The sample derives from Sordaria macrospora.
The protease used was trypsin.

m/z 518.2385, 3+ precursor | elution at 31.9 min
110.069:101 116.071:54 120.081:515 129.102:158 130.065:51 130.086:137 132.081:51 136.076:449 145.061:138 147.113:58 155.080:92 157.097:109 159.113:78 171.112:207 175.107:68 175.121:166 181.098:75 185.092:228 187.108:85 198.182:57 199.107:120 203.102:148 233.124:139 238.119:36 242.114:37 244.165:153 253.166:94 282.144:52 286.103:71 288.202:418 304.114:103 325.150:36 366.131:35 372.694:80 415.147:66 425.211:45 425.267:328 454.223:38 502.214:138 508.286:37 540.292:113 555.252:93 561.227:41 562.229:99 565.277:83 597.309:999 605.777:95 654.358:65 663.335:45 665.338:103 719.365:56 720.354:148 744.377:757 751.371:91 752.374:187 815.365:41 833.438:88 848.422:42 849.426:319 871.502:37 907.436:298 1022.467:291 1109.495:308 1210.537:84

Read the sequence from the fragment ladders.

Precursor: m/z 518.2385; charge: 3+; neutral mass: 1551.694 Da.

y series, C-terminal end first, starting from the mass of water plus a proton (19.018):
y1 175.121: +156.103 = R
y2 288.202: +113.081 = L/I
y3 425.267: +137.065 = H
y4 540.292: +115.025 = D
y5 597.309: +57.017 = G
y6 744.377: +147.068 = F
y7 907.436: +163.059 = Y
y8 1022.467: +115.031 = D
y9 1109.495: +87.028 = S
y10 1210.537: +101.042 = T
Going from the last y ion to the whole peptide (MH+): 342.16 = a gap consistent with R + W

b ladder from the N-terminus, baseline proton = 1.007:
b2 145.061: +144.054 = a gap consistent with G + S
b3 242.114: +97.053 = P

Given the precursor mass, the b ion at 242.114 and the y ion at 1210.537 break bonds that are 101.06 apart: T

Sequence with mass gaps: [gap 144.054]PTTSDYFGDHLR. I and L are not distinguished.

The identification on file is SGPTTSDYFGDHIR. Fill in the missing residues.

144.054: SG, 144.053 by calculation
Calculated mass 1551.695 Da; observed 1551.694 Da.

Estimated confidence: firm
Assignments:
H immonium: 110.07
F immonium: 120.08
Y immonium: 136.08
b2: 145.06
internal GP: 155.08
internal PT-CO: 171.11
internal TT-CO: 175.11
y1: 175.12
internal PT-H2O: 181.10
internal TT-H2O: 185.09
internal PT: 199.11
internal TT: 203.10
b3: 242.11
internal TSD-H2O: 286.10
y2: 288.20
internal TSD: 304.11
b4-H2O: 325.15
internal SDY: 366.13
y6++: 372.69
y3: 425.27
y7++: 454.22
internal PTTSD: 502.21
y4: 540.29
y9++: 555.25
y5: 597.31
y10++: 605.78
y6: 744.38
y7: 907.44
y8: 1022.47
y9: 1109.50
y10: 1210.54